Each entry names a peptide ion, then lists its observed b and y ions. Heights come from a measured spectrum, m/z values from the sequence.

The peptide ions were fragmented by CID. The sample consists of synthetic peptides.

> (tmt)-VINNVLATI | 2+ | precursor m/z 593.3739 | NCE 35
- [233.150]=464 = y2
- [304.187]=143 = y3
- [417.271]=143 = y4
- [442.323]=536 = b2
- [516.339]=36 = y5
- [670.409]=36 = b4
- [769.477]=464 = b5
- [882.561]=500 = b6
- [953.598]=1000 = b7

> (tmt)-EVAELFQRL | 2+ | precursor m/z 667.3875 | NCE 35
- [288.203]=28 = y2
- [359.213]=410 = b1
- [416.262]=62 = y3
- [458.281]=299 = b2
- [529.318]=278 = b3
- [563.330]=236 = y4
- [601.840]=667 = b8^2+
- [658.361]=1000 = b4
- [676.414]=562 = y5
- [771.445]=694 = b5
- [805.457]=125 = y6
- [876.494]=410 = y7
- [918.513]=424 = b6
- [975.562]=493 = y8
- [1046.572]=174 = b7

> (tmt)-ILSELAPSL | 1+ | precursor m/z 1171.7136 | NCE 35
- [343.254]=20 = b1
- [456.338]=60 = b2
- [543.370]=70 = b3
- [672.413]=400 = b4
- [785.497]=680 = b5
- [856.534]=1000 = b6
- [953.587]=30 = b7
- [1040.619]=60 = b8

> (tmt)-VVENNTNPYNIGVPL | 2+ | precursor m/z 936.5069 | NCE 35
- [329.239]=16 = b1
- [385.245]=33 = y4
- [428.307]=16 = b2
- [557.350]=16 = b3
- [612.372]=33 = y6
- [671.393]=16 = b4
- [785.435]=33 = b5
- [872.488]=180 = y8
- [886.483]=82 = b6
- [1000.526]=426 = b7
- [1260.642]=66 = b9
- [1374.685]=49 = b10
- [1487.769]=180 = b11
- [1544.791]=16 = b12
- [1643.859]=1000 = b13

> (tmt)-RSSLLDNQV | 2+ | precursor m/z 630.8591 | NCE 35
- [360.188]=20 = y3
- [386.271]=10 = b1
- [393.755]=30 = b5^2+
- [451.269]=1000 = b6^2+
- [508.290]=70 = b7^2+
- [560.335]=10 = b3
- [572.320]=340 = b8^2+
- [673.419]=20 = b4
- [786.503]=30 = b5
- [901.530]=110 = b6
- [1015.573]=20 = b7

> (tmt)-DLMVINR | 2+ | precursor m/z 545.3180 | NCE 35
- [175.119]=440 = y1
- [251.161]=10 = y4^2+
- [289.162]=40 = y2
- [345.197]=500 = b1
- [402.246]=70 = y3
- [458.281]=200 = b2
- [501.314]=110 = y4
- [589.322]=540 = b3
- [632.355]=200 = y5
- [688.390]=1000 = b4
- [745.439]=580 = y6
- [801.474]=560 = b5
- [915.517]=430 = b6

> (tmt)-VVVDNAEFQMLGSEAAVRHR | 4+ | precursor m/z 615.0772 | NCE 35
- [329.239]=20 = b1
- [355.214]=20 = y6^2+
- [419.736]=10 = y7^2+
- [428.307]=100 = b2
- [452.238]=20 = y12^3+
- [463.252]=60 = y8^2+
- [491.762]=480 = y9^2+
- [501.261]=280 = y13^3+
- [527.375]=170 = b3
- [544.275]=70 = y14^3+
- [548.305]=390 = y10^2+
- [567.955]=70 = y15^3+
- [605.969]=90 = y16^3+
- [638.385]=10 = y5
- [642.402]=110 = b4
- [644.311]=30 = y17^3+
- [677.334]=10 = y18^3+
- [677.854]=540 = y12^2+
- [710.357]=20 = y19^3+
- [751.388]=1000 = y13^2+
- [756.445]=190 = b5
- [761.730]=20 = b19^3+
- [815.910]=630 = y14^2+
- [827.482]=110 = b6
- [851.428]=90 = y15^2+
- [908.450]=30 = y16^2+
- [956.525]=230 = b7
- [965.963]=20 = y17^2+

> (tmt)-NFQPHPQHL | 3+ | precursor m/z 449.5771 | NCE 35
- [132.102]=20 = y1
- [269.161]=120 = y2
- [316.169]=10 = y5^2+
- [344.213]=70 = b1
- [364.696]=130 = y6^2+
- [397.219]=350 = y3
- [427.230]=280 = b5^2+
- [491.282]=100 = b2
- [494.272]=410 = y4
- [539.785]=430 = b7^2+
- [608.315]=1000 = b8^2+
- [619.340]=420 = b3
- [631.331]=20 = y5
- [716.393]=10 = b4
- [728.384]=130 = y6
- [853.452]=70 = b5

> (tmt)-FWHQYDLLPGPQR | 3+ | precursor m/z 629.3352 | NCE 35
- [277.656]=20 = y5^2+
- [350.692]=20 = b3^2+
- [400.230]=20 = y3
- [414.721]=190 = b4^2+
- [457.252]=20 = y4
- [496.253]=40 = b5^2+
- [554.305]=1000 = y5
- [563.318]=10 = b2
- [610.309]=230 = b7^2+
- [667.389]=390 = y6
- [700.377]=90 = b3
- [780.473]=50 = y7
- [828.435]=10 = b4
- [895.500]=60 = y8
- [1058.563]=50 = y9
- [1332.694]=10 = b8

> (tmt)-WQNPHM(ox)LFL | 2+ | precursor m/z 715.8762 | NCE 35
- [416.250]=11 = b1
- [446.735]=226 = b5^2+
- [508.255]=75 = y8^2+
- [520.253]=785 = b6^2+
- [539.290]=21 = y4
- [544.308]=43 = b2
- [576.795]=1000 = b7^2+
- [650.329]=903 = b8^2+
- [658.351]=215 = b3
- [676.349]=32 = y5
- [755.404]=32 = b4
- [773.401]=75 = y6
- [892.463]=161 = b5
- [1015.503]=11 = y8
- [1039.498]=21 = b6

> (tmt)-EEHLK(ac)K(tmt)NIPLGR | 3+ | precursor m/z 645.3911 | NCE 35
- [232.140]=30 = y2
- [313.161]=50 = b3^2+
- [345.224]=20 = y3
- [359.213]=210 = b1
- [442.277]=530 = y4
- [454.756]=70 = b5^2+
- [488.255]=330 = b2
- [513.835]=150 = y7^2+
- [555.361]=120 = y5
- [598.887]=310 = y8^2+
- [625.314]=940 = b3
- [633.385]=320 = b6^2+
- [655.430]=280 = y9^2+
- [669.404]=160 = y6
- [690.406]=1000 = b7^2+
- [723.959]=740 = y10^2+
- [738.398]=170 = b4
- [746.948]=1000 = b8^2+
- [788.480]=420 = y11^2+
- [795.474]=50 = b9^2+
- [852.016]=140 = b10^2+
- [880.527]=620 = b11^2+
- [908.504]=80 = b5
- [1026.662]=50 = y7
- [1196.768]=30 = y8
- [1309.852]=20 = y9